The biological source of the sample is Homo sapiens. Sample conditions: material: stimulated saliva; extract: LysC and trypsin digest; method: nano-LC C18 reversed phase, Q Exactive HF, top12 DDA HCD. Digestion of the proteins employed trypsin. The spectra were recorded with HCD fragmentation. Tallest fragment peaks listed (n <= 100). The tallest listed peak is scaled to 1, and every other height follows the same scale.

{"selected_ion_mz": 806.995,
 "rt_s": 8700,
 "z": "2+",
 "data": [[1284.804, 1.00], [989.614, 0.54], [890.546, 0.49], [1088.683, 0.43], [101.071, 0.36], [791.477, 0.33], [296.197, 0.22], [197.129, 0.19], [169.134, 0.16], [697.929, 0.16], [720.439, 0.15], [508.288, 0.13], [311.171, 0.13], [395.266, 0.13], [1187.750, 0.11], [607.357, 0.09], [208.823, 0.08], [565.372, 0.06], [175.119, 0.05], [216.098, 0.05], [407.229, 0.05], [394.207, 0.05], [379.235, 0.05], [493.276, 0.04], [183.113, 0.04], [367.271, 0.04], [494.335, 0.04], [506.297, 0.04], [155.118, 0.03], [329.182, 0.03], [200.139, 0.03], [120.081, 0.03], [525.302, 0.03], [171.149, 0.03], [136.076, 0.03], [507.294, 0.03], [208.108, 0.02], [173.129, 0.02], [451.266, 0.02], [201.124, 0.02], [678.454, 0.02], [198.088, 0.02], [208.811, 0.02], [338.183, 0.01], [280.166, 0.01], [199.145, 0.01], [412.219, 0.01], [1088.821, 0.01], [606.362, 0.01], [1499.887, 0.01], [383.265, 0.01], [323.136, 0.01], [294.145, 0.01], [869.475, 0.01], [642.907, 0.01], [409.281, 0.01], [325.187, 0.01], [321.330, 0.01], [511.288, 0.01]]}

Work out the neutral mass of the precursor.
The expression (m/z − 1.00728) × 2 evaluates to 1611.975 Da.

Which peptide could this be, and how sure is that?
1) ISQPVVVVAIVGLYR (confidence 0.99)

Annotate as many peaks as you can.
{"imm(Q)": 101.07, "imm(Y)": 136.08, "int. PV-CO": 169.13, "int. VV-CO": 171.15, "a2": 173.13, "y1": 175.12, "b2-H2O": 183.11, "int. PV": 197.13, "int. SQ-H2O": 198.09, "int. VV": 199.15, "b2": 201.12, "int. SQ": 216.10, "int. PVV": 296.20, "b3-H2O": 311.17, "int. QPV": 325.19, "b3": 329.18, "y2": 338.18, "int. VVAI": 383.27, "int. PVVV": 395.27, "int. SQPV": 412.22, "y3": 451.27, "int. PVVVV": 494.34, "b5-H2O": 507.29, "y4": 508.29, "b5": 525.30, "int. PVVVVA": 565.37, "b6-H2O": 606.36, "y5": 607.36, "y12(2+)": 642.91, "y6": 720.44, "y7": 791.48, "y8": 890.55, "y9": 989.61, "y10": 1088.68, "y11": 1187.75, "y12": 1284.80, "y14": 1499.89}